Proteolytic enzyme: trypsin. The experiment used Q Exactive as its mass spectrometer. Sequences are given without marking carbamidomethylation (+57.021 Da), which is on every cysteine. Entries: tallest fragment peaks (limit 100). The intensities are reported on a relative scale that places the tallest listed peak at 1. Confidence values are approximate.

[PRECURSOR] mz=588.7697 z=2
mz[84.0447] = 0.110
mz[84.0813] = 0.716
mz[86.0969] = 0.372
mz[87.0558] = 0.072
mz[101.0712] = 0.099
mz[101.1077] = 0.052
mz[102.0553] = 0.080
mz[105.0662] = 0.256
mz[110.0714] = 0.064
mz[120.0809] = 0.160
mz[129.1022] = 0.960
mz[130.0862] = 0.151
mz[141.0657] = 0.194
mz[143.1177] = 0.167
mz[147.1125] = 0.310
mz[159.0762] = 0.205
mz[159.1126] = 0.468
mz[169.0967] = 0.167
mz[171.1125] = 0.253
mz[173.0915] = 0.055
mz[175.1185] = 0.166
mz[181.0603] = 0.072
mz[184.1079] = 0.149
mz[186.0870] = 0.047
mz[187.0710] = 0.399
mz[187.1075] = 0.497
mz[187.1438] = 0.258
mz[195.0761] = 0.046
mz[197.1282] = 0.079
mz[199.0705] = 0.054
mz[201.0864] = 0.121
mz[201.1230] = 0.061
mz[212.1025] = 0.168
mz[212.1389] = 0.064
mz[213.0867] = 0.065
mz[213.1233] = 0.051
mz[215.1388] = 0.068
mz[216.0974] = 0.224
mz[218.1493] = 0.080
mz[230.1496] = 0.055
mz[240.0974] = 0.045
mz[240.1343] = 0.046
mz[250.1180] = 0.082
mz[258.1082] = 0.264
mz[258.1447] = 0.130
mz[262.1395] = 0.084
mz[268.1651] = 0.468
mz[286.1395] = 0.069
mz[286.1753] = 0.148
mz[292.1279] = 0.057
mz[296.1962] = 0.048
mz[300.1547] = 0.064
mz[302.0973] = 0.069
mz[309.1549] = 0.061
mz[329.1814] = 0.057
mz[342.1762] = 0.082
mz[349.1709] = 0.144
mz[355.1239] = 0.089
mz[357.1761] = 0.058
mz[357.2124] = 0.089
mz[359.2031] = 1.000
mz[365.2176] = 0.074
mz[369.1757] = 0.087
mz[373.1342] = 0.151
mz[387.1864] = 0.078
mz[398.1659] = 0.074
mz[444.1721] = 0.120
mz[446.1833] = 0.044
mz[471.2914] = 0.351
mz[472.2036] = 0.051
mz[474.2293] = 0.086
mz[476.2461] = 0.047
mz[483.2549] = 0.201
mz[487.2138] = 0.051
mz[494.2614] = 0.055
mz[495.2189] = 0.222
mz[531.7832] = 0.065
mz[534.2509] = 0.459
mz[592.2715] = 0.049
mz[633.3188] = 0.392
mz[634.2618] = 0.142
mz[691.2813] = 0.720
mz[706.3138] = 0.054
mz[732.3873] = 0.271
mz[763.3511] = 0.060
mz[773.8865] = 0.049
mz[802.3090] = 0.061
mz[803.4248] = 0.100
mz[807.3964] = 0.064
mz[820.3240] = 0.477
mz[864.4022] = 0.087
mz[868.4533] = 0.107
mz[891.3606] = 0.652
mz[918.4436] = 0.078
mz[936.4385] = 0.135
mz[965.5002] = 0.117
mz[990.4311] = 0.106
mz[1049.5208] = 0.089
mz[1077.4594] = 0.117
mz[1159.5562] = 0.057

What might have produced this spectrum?
VSVAEGCDPSR (confidence 99%)

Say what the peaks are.
175.1185 y1
359.2031 y3
474.2293 y4
634.2618 y5
691.2813 y6
820.3240 y7
891.3606 y8
446.1833 y8(2+)
990.4311 y9
1077.4594 y10
187.1075 b2
286.1753 b3
357.2124 b4
342.1762 y3-NH3
802.3090 y7-H2O
169.0967 b2-H2O
268.1651 b3-H2O
159.1126 a2
240.0974 AEG-H2O internal
240.1343 SVA-H2O internal
258.1082 AEG internal
258.1447 SVA internal
300.1547 VAE internal
357.1761 VAEG internal
387.1864 SVAE internal
84.0447 imm(E-H2O)
102.0553 imm(E)

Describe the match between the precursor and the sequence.
A theoretical m/z of 588.7693 puts the error at +0.6 ppm.

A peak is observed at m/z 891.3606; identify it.
What appears at m/z 891.3606 is y8, namely the last 8 residues (AEGCDPSR), charge 1+.

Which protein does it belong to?
Filamin B (FLNB, A0A671XTP3), residues 1327 to 1337.